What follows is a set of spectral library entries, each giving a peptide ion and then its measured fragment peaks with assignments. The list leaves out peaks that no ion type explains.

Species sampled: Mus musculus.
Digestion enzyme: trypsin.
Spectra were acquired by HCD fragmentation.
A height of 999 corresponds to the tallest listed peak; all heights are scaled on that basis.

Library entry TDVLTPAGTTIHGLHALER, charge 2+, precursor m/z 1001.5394
175.120 85 y1+
185.165 87 int(VL-CO)
213.160 106 int(VL)
215.139 46 int(LT)
217.082 84 b2+
288.159 26 a3+
314.208 35 int(VLT)
316.150 356 b3+
328.187 33 int(DVL)
401.240 40 a4+
411.224 37 b4-H2O+
417.253 25 y3+
429.235 130 b4+
488.283 45 y4+
512.271 95 b5-H2O+
523.295 28 y9++
530.283 130 b5+
625.347 92 y5+
727.900 47 y14-H2O++
736.903 715 y14++
778.432 37 y7-NH3+
787.425 201 y15++
795.448 171 y7+
834.967 27 y16-H2O++
843.967 60 y16++
893.503 111 y17++
932.505 192 y8+
992.531 158 precursor-H2O++
1045.596 69 y9+
1146.646 80 y10+
1207.643 40 b12+
1247.704 45 y11+
1304.708 121 y12+
1375.748 60 y13+
1454.776 29 y14-H2O+
1455.778 49 y14-NH3+
1472.799 999 y14+
1573.848 161 y15+
1686.922 32 y16+
Chance of being right: 99%

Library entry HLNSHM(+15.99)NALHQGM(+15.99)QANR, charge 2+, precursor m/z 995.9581
175.119 22 y1+
223.155 26 a2+
251.150 45 b2+
289.163 12 y2+
347.182 39 b3-H2O+
360.200 12 y3+
365.194 19 b3+
452.227 22 b4+
561.289 33 a5+
571.278 13 y10++
589.281 29 b5+
628.319 27 y6-CH4SO+
672.319 14 b6-CH4SO+
692.315 37 y6+
736.317 16 b6+
738.349 12 y13-CH4SO++
756.378 23 y7-CH4SO+
770.347 14 y13++
781.862 11 y14-CH4SO++
786.365 12 b7-CH4SO+
813.865 11 y14++
814.362 13 y14++ M+1
820.371 45 y7+
838.885 81 y15-CH4SO++
857.402 17 b8-CH4SO+
862.370 16 y15-NH3++
870.884 54 y15++
895.424 33 y16-CH4SO++
904.366 12 b8-NH3+
927.431 22 y16++
957.429 58 y8+
963.960 999 precursor-CH4SO++
970.480 30 b9-CH4SO+
986.961 54 precursor-H2O++
987.448 115 precursor-NH3++
1034.493 32 b9+
1070.514 17 y9+
1077.548 13 y10-CH4SO+
1107.542 18 b10-CH4SO+
1141.556 22 y10+
1171.539 23 b10+
1191.604 25 y11-CH4SO+
1235.604 13 b11-CH4SO+
1255.595 29 y11+
1299.603 15 b11+
1338.633 32 y12-CH4SO+
1402.633 13 y12+
1475.690 18 y13-CH4SO+
1562.733 23 y14-CH4SO+
1626.731 16 y14+
Chance of being right: 99%

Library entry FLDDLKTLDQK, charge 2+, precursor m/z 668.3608
101.071 235 Q immonium
120.081 999 F immonium
129.102 749 y1-H2O+
130.086 344 y1-NH3+
147.113 579 y1+
233.165 695 a2+
257.160 212 y2-H2O+
258.144 465 y2-NH3+
261.159 239 b2+
275.171 291 y2+
491.212 184 b4+
538.283 108 y9++
594.831 117 y10++
659.848 119 precursor-NH3++
732.424 148 y6+
1061.556 144 b9+
1075.563 351 y9+
Chance of being right: 99%

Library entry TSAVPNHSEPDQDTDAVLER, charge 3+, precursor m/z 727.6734
161.092 261 a2+
171.076 471 b2-H2O+
175.119 389 y1+
185.092 82 int(PD-CO)
189.087 234 b2+
197.128 78 int(VP)
213.087 85 int(PD)
242.113 999 b3-H2O+
260.124 653 b3+
304.161 90 y2+
331.197 280 a4+
349.160 123 int(PNH)
359.191 142 b4+
402.211 79 y7++
417.247 190 y3+
436.194 92 int(PNHS)
516.312 138 y4+
565.235 408 int(PNHSE)
587.351 371 y5+
629.799 230 y11++
702.384 310 y6+
797.360 74 y14-H2O++
803.422 376 y7+
806.362 255 y14++
902.897 189 y16-H2O++
903.404 431 y16-NH3++
911.913 972 y16++
918.450 317 y8+
923.420 163 b9+
961.449 179 y17++
996.958 144 y18++
997.462 204 y18++ M+1
1029.471 123 y9-NH3+
1046.509 184 y9+
1161.522 114 y10+
1241.562 74 y11-NH3+
1258.592 535 y11+
1387.610 106 y12+
1474.659 200 y13+
Chance of being right: 99%

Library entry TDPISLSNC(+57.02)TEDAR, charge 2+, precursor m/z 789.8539
173.128 47 int(IS-CO)
175.119 162 y1+
183.149 648 int(PI-CO)
189.086 41 a2+
201.123 59 int(IS)
211.143 260 int(PI)
213.086 32 int(DP)
217.081 116 b2+
246.155 381 y2+
280.164 142 int(PIS-H2O)
298.175 213 int(PIS)
314.133 271 b3+
361.183 44 y3+
399.221 79 a4+
411.261 41 int(PISL)
427.220 66 b4+
490.222 34 y4+
496.241 48 b5-H2O+
514.249 62 b5+
591.271 91 y5+
672.814 78 y12-H2O++
673.306 77 y12-NH3++
681.818 434 y12++
751.311 73 y6+
865.340 282 y7+
952.373 740 y8+
1065.460 380 y9+
1134.494 67 y10-H2O+
1135.478 60 y10-NH3+
1152.492 999 y10+
1265.584 130 y11+
1362.623 88 y12+
Chance of being right: 99%

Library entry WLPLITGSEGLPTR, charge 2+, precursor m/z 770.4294
159.092 148 W immonium
175.119 211 y1+
272.176 684 a2+
300.171 216 b2+
324.228 312 int(LPL)
373.220 229 y3+
425.273 73 int(PLIT)
510.305 82 b4+
543.329 146 y5+
611.840 54 y12-H2O++
620.848 615 y12++
672.373 56 y6+
759.403 116 y7+
816.420 485 y8+
917.468 999 y9+
1030.553 691 y10+
1143.641 183 y11+
1240.689 947 y12+
Chance of being right: 98%